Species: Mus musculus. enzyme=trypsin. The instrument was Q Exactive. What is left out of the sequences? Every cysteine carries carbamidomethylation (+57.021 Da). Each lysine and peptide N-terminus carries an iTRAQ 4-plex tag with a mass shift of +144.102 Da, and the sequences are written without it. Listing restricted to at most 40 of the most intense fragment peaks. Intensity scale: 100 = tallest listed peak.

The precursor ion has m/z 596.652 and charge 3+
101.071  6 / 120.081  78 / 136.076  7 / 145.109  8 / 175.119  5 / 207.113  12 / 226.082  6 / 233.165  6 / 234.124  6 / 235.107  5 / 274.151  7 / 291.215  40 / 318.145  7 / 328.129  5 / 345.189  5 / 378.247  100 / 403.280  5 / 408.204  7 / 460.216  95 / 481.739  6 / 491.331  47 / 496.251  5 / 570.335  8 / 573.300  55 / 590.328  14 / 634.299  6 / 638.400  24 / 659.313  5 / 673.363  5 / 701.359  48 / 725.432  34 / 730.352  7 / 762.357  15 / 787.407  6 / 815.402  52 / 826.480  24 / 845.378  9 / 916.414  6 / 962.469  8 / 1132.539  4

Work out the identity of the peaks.
101.071 imm Q, 120.081 imm F, 145.109 cleaved tag, 207.113 int(SF-CO), 235.107 int(SF), 274.151 b1, 291.215 y1, 345.189 b2, 378.247 y2, 460.216 b3, 491.331 y3, 573.300 b4, 638.400 y4, 673.363 a5, 701.359 b5, 725.432 y5, 787.407 a6, 815.402 b6, 826.480 y6, 962.469 b7, 1132.539 b9-H2O

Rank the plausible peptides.
EADIQNFTSFISK - 0.99

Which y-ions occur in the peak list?
y1, y2, y3, y4, y5 and y6.

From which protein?
Enoyl-CoA delta isomerase 1, mitochondrial (Eci1, P42125), residues 258 to 270.

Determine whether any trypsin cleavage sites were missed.
No missed cleavages.